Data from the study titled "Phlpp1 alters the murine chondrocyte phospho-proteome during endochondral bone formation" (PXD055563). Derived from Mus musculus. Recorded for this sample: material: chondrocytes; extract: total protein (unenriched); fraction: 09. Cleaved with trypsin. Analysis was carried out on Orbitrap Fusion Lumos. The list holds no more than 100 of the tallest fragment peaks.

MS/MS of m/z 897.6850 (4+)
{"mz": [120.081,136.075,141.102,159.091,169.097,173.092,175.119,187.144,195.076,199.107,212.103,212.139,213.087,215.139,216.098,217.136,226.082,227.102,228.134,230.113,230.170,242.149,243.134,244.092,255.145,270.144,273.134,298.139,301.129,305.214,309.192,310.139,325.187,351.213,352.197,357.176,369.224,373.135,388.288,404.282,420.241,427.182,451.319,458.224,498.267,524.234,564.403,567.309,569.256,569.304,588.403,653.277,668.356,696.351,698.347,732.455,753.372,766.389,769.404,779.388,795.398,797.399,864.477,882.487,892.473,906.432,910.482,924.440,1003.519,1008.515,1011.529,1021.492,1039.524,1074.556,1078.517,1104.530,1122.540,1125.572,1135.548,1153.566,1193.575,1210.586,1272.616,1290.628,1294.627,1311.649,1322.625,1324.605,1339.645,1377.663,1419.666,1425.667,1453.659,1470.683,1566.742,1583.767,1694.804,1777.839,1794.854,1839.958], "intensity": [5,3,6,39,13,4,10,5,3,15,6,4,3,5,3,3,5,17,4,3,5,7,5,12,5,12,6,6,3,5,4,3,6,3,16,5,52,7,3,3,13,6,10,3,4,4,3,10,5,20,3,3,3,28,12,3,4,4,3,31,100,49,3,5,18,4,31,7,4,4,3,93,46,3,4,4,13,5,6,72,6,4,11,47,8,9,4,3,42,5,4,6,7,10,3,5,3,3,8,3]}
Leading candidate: [TMTpro]-DFETLENWMLQTLNEEPATPEPEAEPPR
Match probability: 0.99
Lower-ranked matches: -
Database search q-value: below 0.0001; Organism: Mus musculus; Observed mass: 3586.711 Da; Residues the ladder does not order: Q11-E15
Peak assignments:
795.398,y7
1021.492,y9
1153.566,b7
369.224,y3
797.399,b4
1290.628,y12
1039.524,b6
1339.645,b8
159.091,immonium W
779.388,b4-H2O
910.482,b5
696.351,b3
569.304,y5
892.473,b5-H2O
227.102,internal EP
352.197,y3-NH3
199.107,internal TP
1122.540,y10
169.097,internal PA
420.241,b1
270.144,internal PAT
244.092,internal EN
698.347,y6
1272.616,y12-H2O
567.309,b2
175.119,y1
1470.683,b9
1311.649,a8
1794.854,b12-H2O
373.135,internal NEE
242.149,internal LQ
1453.659,b9-NH3
924.440,y8
141.102,internal PA-CO
1193.575,y11
298.139,internal EPA
212.103,internal QT-H2O
1135.548,b7-H2O
427.182,internal EEPA
273.134,internal NW-CO
120.081,immonium F
882.487,a5
1583.767,b10
1125.572,a7
215.139,internal TL
226.082,internal EN-H2O
243.134,internal LE
187.144,internal TL-CO
305.214,whole tag
255.145,y2-NH3
357.176,internal LEN
1419.666,y13
524.234,internal PEPEA
228.134,internal LN
498.267,y4
1104.530,y10-H2O
906.432,y8-H2O
1322.625,b8-NH3
173.092,internal AT
653.277,internal PEPEAE
769.404,a4
1566.742,b10-NH3
1694.804,b11-NH3
668.356,a3
301.129,internal NW
1011.529,a6
230.113,internal QT
458.224,internal TLEN
351.213,y3-H2O
216.098,internal EN-CO